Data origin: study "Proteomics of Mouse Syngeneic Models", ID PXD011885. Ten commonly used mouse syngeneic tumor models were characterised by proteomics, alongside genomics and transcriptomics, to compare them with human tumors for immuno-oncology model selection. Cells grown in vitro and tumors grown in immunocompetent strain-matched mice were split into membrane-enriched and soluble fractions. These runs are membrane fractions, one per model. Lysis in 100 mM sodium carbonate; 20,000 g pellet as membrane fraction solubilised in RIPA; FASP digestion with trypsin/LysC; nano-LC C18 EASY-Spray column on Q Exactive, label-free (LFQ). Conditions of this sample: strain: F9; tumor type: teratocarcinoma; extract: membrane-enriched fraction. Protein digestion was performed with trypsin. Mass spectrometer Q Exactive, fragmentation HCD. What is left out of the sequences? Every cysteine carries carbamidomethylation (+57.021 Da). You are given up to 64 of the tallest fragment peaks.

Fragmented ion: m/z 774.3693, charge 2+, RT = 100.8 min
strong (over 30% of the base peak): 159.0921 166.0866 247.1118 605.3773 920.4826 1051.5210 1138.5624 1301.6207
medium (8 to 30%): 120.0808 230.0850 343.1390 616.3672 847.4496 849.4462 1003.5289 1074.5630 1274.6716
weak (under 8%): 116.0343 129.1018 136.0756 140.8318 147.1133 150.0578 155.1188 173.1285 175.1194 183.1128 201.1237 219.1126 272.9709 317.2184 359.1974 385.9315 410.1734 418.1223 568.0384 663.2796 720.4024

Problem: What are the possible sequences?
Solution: VM[+15.9949]YSMAEDGLLFR
How sure: very strong

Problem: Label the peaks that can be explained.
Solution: 1301.6207 y11; 920.4826 y8; 247.1118 b2; 605.3773 y5; 1138.5624 y10; 1051.5210 y9; 849.4462 y7; 120.0808 F immonium; 720.4024 y6; 183.1128 b2-CH4SO; 136.0756 Y immonium; 410.1734 b3; 219.1126 a2; 175.1194 y1

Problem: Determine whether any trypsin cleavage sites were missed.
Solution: Count: 0.

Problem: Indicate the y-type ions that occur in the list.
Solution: y1, y5, y6, y7, y8, y9, y10 and y11.

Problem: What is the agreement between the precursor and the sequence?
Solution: The error is +5.2 ppm, given a calculated m/z of 774.3653.